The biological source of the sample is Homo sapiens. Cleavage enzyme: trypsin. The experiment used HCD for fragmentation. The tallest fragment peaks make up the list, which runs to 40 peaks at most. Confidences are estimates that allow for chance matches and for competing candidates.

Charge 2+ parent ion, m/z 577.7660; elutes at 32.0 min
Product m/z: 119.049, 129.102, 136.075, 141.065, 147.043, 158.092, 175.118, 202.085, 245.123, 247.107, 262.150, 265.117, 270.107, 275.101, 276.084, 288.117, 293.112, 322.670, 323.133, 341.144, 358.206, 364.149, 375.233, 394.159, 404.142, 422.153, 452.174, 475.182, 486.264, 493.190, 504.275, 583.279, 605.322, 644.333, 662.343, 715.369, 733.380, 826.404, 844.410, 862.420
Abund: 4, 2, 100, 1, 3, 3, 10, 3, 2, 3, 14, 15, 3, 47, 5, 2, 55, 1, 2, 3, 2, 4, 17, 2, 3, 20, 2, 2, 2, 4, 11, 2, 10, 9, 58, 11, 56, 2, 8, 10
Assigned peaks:
Imm-Y	136.08
y1-NH3	158.09
y1	175.12
y2-NH3	245.12
y2	262.15
a2	265.12
int(GTE-H2O)	270.11
b2-H2O	275.10
int(GTE)	288.12
b2	293.11
y6-H2O(2+)	322.67
y3-NH3	358.21
int(YEA)	364.15
y3	375.23
a3	394.16
b3-H2O	404.14
b3	422.15
b4-H2O	475.18
y4-H2O	486.26
b4	493.19
y4	504.28
y5	605.32
y6-H2O	644.33
y6	662.34
y7-H2O	715.37
y7	733.38
y8-H2O	844.41
y8	862.42
Match: (ac)-SYEAGTEISR
Certainty: 99%
Mods: acetylation on the N-terminus
Precursor mass error: -6.7 ppm
Matched intensity: 94%
Backbone bonds with an ion: 8 of 9
Source protein: Gamma-butyrobetaine dioxygenase (BBOX1, O75936)
Protein positions: 351-360
Species: Homo sapiens
Observed mass: 1153.517 Da